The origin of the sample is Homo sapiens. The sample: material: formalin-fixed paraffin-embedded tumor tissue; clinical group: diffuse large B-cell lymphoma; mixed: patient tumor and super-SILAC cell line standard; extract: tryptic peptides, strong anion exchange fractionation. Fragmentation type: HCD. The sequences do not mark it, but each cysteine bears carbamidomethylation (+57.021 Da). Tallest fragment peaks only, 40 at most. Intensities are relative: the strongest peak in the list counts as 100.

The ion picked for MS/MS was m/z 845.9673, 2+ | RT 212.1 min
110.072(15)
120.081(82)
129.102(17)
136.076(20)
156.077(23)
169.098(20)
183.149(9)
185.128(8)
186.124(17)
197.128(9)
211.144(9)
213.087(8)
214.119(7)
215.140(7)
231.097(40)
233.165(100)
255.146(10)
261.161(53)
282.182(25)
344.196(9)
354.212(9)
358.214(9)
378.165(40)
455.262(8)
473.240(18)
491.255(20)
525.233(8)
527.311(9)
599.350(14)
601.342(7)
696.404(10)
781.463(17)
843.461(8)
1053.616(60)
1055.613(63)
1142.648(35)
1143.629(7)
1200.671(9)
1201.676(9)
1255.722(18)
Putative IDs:
1. FITEFPLFLQTVVH, 99%
Elemental formula: C84H123N17O20
Intensity explained: 67%
Backbone bonds with an ion: 9 of 13
Protein match: Guanine nucleotide exchange factor subunit RIC1 (RIC1, Q4ADV7)
Location: 890-903
Protein's organism: Homo sapiens
Neutral mass: 1689.920 Da
Order not shown by the fragments: F1-I2, T3-E4, P6-L7, L9-Q10
Peaks accounted for: 156.077 y1; 255.146 y2; 354.212 y3; 455.262 y4; 696.404 y6; 843.461 y7; 1053.616 y9; 527.311 y9++; 1200.671 y10; 261.161 b2; 491.255 b4; 344.196 b3-H2O; 473.240 b4-H2O; 233.165 a2; 183.149 int PL-CO; 197.128 int IT-H2O; 211.144 int PL; 213.087 int TE-H2O; 215.140 int IT; 231.097 int TE; 358.214 int FPL; 378.165 int TEF; 110.072 immonium H; 120.081 immonium F; 1201.676 y10 M+1